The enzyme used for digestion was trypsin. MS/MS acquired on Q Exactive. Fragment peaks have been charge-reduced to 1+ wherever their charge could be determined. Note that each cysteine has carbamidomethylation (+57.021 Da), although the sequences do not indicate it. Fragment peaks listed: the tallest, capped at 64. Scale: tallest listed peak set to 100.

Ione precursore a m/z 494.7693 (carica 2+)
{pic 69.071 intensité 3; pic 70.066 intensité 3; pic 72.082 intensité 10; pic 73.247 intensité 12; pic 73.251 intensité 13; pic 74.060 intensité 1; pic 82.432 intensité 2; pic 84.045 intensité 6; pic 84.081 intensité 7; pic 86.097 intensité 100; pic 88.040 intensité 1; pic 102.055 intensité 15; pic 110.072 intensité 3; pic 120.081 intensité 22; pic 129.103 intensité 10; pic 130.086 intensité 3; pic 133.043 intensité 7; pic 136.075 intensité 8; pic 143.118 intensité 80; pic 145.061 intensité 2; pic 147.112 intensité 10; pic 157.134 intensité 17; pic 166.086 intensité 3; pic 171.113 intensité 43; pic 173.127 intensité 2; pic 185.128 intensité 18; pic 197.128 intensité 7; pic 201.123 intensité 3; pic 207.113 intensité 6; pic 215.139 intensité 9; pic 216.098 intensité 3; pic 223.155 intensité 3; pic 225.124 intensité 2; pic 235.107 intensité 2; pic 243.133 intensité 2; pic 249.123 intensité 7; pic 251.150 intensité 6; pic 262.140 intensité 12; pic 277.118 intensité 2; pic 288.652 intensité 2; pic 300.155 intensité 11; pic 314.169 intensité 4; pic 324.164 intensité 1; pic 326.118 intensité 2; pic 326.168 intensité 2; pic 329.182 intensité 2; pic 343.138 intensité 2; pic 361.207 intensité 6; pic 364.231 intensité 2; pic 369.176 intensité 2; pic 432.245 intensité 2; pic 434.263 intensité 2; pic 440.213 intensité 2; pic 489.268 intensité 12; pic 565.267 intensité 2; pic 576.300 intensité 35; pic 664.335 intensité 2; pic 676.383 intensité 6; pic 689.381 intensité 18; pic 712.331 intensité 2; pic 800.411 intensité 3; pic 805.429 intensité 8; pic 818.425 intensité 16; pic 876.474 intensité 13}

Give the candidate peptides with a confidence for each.
* GLELSGAVDK (99%)

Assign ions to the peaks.
y1	147.112
y2	262.140
y3	361.207
y4	432.245
y5	489.268
y6	576.300
y6^2	288.652
y7	689.381
y8	818.425
b2	171.113
b3	300.155
y1-18	129.103
y1-17	130.086
y8-18	800.411
a2	143.118
internal SG	145.061
internal LS-28	173.127
internal LS	201.123
internal LE-28	215.139
internal SGA	216.098
internal LE-18	225.124
internal LE	243.133
internal LSGA	329.182
immonium V	72.082
immonium E-18	84.045
immonium K-17	84.081
immonium L/I	86.097
immonium D	88.040
immonium E	102.055

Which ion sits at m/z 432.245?
The m/z 432.245 peak is y4, meaning the last 4 residues (AVDK), charge 1+.